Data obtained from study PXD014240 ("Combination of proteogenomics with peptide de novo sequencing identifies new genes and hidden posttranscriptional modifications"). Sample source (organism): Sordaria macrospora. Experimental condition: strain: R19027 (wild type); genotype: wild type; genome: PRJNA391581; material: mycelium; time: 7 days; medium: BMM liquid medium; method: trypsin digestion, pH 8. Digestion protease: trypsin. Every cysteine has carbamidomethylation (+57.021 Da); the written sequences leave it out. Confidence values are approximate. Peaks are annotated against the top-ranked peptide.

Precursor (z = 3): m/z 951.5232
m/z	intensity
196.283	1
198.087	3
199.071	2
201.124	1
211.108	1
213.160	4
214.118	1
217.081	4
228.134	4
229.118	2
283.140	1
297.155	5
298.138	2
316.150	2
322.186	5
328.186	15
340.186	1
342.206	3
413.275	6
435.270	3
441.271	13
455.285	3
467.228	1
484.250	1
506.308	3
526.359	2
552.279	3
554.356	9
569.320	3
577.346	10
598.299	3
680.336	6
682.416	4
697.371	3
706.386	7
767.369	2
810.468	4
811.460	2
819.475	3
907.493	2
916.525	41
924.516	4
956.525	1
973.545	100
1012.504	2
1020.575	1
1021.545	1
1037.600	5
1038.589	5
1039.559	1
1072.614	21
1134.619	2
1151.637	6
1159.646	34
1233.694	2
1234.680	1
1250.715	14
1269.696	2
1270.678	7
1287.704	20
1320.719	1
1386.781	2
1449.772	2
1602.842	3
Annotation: 199.071 internal-SE-18, 201.124 internal-DL-28, 213.160 b2, 214.118 internal-NV, 217.081 internal-SE, 228.134 internal-NL, 229.118 internal-DL, 298.138 internal-VSE-18, 316.150 internal-VSE, 322.186 y2, 328.186 b3, 340.186 internal-PLE, 413.275 a4, 435.270 y3, 441.271 b4, 484.250 internal-IQQN, 506.308 y4, 526.359 a5, 554.356 b5, 577.346 y5, 682.416 b6, 706.386 y6, 810.468 b7, 819.475 y7, 907.493 b8-17, 916.525 y8, 924.516 b8, 956.525 y9-17, 973.545 y9, 1020.575 b9-17, 1037.600 b9, 1072.614 y10, 1134.619 b10-17, 1151.637 b10, 1159.646 y11, 1233.694 b11-17, 1250.715 b11, 1269.696 y12-18, 1270.678 y12-17, 1287.704 y12, 1320.719 y24(2+), 1386.781 y13, 1449.772 b13-17, 1602.842 y15
Sequences that fit: {"IVDLIQQNLNVSEVQSVGPLEAAIFR": "99%"}
PTMs: none
Theoretical neutral mass: 2851.5444 Da
Mass error: +1.2 ppm
Matched intensity: 88%
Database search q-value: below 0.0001
Source protein: eIF-2-alpha kinase activator GCN1 (SMACR_07644, A0A8S8ZWV6)
Taxon: Sordaria macrospora
Observed mass: 2851.548 Da
Stretches of unproven order: I1-V2, S12-E13, F25-R26